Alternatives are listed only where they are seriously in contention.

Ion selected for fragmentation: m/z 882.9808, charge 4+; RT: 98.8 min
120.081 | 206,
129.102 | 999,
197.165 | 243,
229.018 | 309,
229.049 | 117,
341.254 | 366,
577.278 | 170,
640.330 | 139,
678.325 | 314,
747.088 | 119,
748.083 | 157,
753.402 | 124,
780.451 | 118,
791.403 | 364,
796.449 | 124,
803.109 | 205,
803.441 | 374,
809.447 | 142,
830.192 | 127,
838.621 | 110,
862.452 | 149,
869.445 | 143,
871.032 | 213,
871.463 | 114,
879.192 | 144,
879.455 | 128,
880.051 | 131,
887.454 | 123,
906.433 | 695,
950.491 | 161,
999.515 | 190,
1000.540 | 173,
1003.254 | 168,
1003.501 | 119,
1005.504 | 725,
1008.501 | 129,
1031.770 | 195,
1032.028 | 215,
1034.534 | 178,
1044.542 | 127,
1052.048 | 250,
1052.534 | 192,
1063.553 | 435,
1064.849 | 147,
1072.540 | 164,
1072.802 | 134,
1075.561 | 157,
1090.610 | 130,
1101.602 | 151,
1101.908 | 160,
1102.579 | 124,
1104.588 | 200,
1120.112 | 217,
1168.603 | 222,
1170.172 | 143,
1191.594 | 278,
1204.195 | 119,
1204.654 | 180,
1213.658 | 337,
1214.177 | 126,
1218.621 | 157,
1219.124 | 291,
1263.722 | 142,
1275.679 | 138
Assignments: 1005.50 [y8]; 906.43 [y7]; 1063.55 [y29+++]; 341.25 [b3]; 791.40 [y6]; 678.33 [y5]; 1219.12 [y22++ 13C]; 1191.59 [y10]; 1120.11 [b21++]; 120.08 [immonium F]; 1104.59 [y9]; 1204.65 [b23-NH3++]; 577.28 [y4]; 950.49 [y26+++]; 1218.62 [y22++]; 640.33 [internal PELN[Deamidated]GK]; 747.09 [b21+++]
Top candidate: KVIPELN[Deamidated]GKLTGMAFRVPTANVSVVDLTC[Carbamidomethyl]RLE
Confidence in the match: low, 50%
Could also be: KVIPELNGKLTGMAFRVPTANVSVVDLTC[Carbamidomethyl]RLE selected as M+1 (very low, 20%); KVIPELNGKLTGMAFRVPTAN[Deamidated]VSVVDLTC[Carbamidomethyl]RLE (very low, 15%); something else (very low, 15%)
Protein: Glyceraldehyde-3-phosphate dehydrogenase (GAPDH, P04406) | Residues: 219-250 | Species: Homo sapiens | Measured neutral mass: 3527.894 Da

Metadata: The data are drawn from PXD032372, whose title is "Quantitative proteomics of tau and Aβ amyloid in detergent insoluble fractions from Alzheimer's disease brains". Species of origin: Homo sapiens. Sample details: material: frontal cortex; clinical group: Alzheimer's disease. The proteins were cleaved with Lys-N. Recorded with HCD fragmentation (instrument: Orbitrap Eclipse).